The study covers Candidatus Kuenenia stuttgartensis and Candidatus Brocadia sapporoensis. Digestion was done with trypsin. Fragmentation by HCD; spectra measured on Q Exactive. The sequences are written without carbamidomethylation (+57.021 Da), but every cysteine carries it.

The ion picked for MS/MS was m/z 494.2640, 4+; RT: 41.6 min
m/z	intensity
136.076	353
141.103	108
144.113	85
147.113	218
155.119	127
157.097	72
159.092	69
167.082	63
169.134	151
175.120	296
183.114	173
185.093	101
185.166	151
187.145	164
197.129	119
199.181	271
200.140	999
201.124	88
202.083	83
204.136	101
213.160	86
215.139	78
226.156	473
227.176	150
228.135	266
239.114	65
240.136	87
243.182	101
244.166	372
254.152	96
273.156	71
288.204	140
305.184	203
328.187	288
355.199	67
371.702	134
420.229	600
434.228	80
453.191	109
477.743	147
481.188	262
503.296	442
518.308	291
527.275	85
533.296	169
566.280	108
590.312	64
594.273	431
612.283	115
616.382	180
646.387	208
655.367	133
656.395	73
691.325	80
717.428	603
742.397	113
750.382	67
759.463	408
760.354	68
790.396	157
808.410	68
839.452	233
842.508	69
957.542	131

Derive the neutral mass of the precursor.
Multiplying (m/z − 1.00728) by 4 gives a neutral mass of 1973.027 Da.

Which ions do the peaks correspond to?
ion	m/z
y_1	175.120
y_6 2+	328.187
y_7 2+	371.702
y_8 2+	420.229
y_9 2+	477.743
b_4-H2O	481.188
y_5	518.308
y_10 2+	527.275
b_5-H2O	594.273
b_5	612.283
y_6	655.367
b_6-H2O	691.325
y_7	742.397
b_7-H2O	790.396
b_7	808.410
y_8	839.452

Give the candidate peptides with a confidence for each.
EMTHLPVIVDPSHGTGKR
Match confidence: firm

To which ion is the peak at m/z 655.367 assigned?
The peak at m/z 655.367 is y_6: the last 6 residues (HGTGKR), charge 1+.

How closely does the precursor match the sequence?
The calculated m/z equals 494.2611; accordingly, the error equals +5.9 ppm.